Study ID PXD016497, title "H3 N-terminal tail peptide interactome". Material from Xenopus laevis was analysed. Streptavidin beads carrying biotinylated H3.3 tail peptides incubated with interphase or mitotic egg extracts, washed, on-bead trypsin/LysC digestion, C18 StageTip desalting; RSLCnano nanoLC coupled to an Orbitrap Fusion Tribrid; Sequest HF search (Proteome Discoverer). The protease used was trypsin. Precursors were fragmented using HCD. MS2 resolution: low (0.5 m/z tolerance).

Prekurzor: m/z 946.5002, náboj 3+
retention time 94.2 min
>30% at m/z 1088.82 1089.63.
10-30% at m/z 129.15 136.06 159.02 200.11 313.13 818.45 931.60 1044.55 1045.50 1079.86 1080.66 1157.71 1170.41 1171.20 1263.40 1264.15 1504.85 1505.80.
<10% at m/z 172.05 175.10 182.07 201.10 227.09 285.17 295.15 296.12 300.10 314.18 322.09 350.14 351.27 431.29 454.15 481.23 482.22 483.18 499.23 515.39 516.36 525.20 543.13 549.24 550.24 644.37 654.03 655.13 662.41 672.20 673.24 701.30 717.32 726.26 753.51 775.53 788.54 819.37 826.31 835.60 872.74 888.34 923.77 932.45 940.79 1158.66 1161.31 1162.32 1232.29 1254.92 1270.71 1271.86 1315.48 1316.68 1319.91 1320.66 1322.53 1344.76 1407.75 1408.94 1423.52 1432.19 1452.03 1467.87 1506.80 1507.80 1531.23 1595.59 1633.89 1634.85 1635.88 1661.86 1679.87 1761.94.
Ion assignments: y1+ at 175.10; y4+ at 515.39; y6+ at 717.32; y7+ at 818.45; y8+ at 931.60; y9+ at 1044.55; y10+ at 1157.71; y11+ at 1270.71; y12+ at 1407.75; y13+ at 1504.85; y14+ at 1633.89; y15+ at 1761.94; y19++ at 1088.82; y20++ at 1170.41; y21++ at 1263.40; y22++ at 1319.91; b2+ at 200.11; b3+ at 313.13; b4+ at 499.23; b5+ at 662.41; b2-H2O+ at 182.07; b3-H2O+ at 295.15; b4-H2O+ at 481.23; b4-NH3+ at 482.22; b5-H2O+ at 644.37; a2+ at 172.05; a3+ at 285.17; parent-H2O+++ at 940.79; imm Y at 136.06; imm W at 159.02; y4+ isotope at 516.36; y7+ isotope at 819.37; y8+ isotope at 932.45; y9+ isotope at 1045.50; y10+ isotope at 1158.66; y11+ isotope at 1271.86; y14+ isotope at 1634.85
ID: QAIWYPSETQEPHLILLTSDNILR (secure, 99%)
Mods: none | Molecular formula: C129H201N33O39 | Theoretical neutral mass: 2836.4759 Da | Share of listed intensity explained: 57% | Backbone bonds with an ion: 16 of 23 | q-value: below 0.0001 | Precursor neutral mass: 2836.479 Da